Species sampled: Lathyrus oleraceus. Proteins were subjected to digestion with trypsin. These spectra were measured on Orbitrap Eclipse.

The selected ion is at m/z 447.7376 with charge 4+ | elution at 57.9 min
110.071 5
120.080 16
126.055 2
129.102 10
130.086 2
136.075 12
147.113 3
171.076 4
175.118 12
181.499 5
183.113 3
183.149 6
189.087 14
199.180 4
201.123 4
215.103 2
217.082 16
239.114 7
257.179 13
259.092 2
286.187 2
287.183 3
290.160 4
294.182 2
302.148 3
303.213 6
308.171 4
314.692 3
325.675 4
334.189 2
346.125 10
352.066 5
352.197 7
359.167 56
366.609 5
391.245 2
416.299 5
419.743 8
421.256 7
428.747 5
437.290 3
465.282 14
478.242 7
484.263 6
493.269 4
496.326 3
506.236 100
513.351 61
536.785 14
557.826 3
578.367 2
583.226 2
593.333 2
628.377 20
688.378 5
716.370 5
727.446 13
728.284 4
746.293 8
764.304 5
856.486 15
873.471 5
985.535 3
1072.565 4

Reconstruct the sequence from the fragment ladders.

Precursor neutral mass is 1786.921 Da (m/z 447.7376, charge state 4+).

y-ion series, C-terminus onward, starting at 19.018 (water plus a proton):
y1 175.118: +156.100 = R
y2 303.213: +128.095 = K
y3 416.299: +113.086 = L/I
y4 513.351: +97.052 = P
y5 628.377: +115.026 = D
y6 727.446: +99.069 = V
y7 856.486: +129.040 = E
y8 985.535: +129.049 = E
y9 1072.565: +87.030 = S
From the end of the y ladder to the whole peptide (MH+): 715.36 = residues not identified by this step

Starting from a proton (1.007), the b series reads from the N-terminus:
b? 359.167: +358.160 = residues not identified by this step
b? 506.236: +147.069 = F
b? 716.370: +210.134 = tentatively L/I + P, order unknown

Partial sequence: <gap 358.160>F<gap 210.134>SEEVDPLKR. Any L could be I.

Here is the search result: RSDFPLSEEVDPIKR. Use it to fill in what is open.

358.160: RSD, 358.160 by calculation
210.134: PL, 210.137 by calculation
Its calculated mass is 1786.921 Da, and the precursor gives 1786.921.

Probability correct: 99%
Fragment annotation:
- y1, 175.118
- y2, 303.213
- y3, 416.299
- y4, 513.351
- y4^2, 257.179
- y5, 628.377
- y5^2, 314.692
- y6, 727.446
- y7, 856.486
- y7^2, 428.747
- y8, 985.535
- y8^2, 493.269
- y9, 1072.565
- y9^2, 536.785
- y10^2, 593.333
- b3, 359.167
- b4, 506.236
- b5^2, 302.148
- b6, 716.370
- y2-NH3, 286.187
- y4-NH3, 496.326
- y7-H2O^2, 419.743
- y8-H2O^2, 484.263
- a4, 478.242
- a6, 688.378
- internal LS-H2O, 183.113
- internal SE-CO, 189.087
- internal LS, 201.123
- internal VD, 215.103
- internal SE, 217.082
- internal EE, 259.092
- internal SEE, 346.125
- imm. F, 120.080